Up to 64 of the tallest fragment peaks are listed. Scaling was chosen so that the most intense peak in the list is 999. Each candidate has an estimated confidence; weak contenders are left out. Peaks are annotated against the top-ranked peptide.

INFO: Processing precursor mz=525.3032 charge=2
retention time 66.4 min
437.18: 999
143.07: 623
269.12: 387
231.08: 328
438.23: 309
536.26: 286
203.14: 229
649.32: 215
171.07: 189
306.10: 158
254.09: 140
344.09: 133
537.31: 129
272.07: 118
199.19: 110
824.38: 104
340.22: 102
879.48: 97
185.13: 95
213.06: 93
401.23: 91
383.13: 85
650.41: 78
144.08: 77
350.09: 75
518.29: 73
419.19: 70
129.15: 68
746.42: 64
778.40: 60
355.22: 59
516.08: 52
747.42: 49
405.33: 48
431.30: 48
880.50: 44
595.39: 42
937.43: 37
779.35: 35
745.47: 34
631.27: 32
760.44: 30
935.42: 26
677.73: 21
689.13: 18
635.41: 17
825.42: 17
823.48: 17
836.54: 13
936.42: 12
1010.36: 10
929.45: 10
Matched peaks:
269.12,y2
340.22,y3
437.18,y4
536.26,y5
649.32,y6
778.40,y7
879.48,y8
171.07,b2
272.07,b3
401.23,b4
419.19,y4-H2O
518.29,y5-H2O
631.27,y6-H2O
760.44,y7-H2O
431.30,y8-H2O²⁺
254.09,b3-H2O
383.13,b4-H2O
595.39,b6-H2O
143.07,a2
438.23,y4 isotope
537.31,y5 isotope
650.41,y6 isotope
779.35,y7 isotope
880.50,y8 isotope
Assignment: GITELVPAHL - confident, 99%
Modifications: none
Calculated monoisotopic mass: 1048.5917 Da
Cleavages seen: 7 of 9
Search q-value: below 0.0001
Taxon: Xenopus laevis

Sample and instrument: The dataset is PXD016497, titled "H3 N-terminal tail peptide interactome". Derived from Xenopus laevis. Digestion enzyme: trypsin. Spectra were acquired by HCD fragmentation; the instrument was Orbitrap Fusion. Fragment m/z values are accurate only to about 0.5.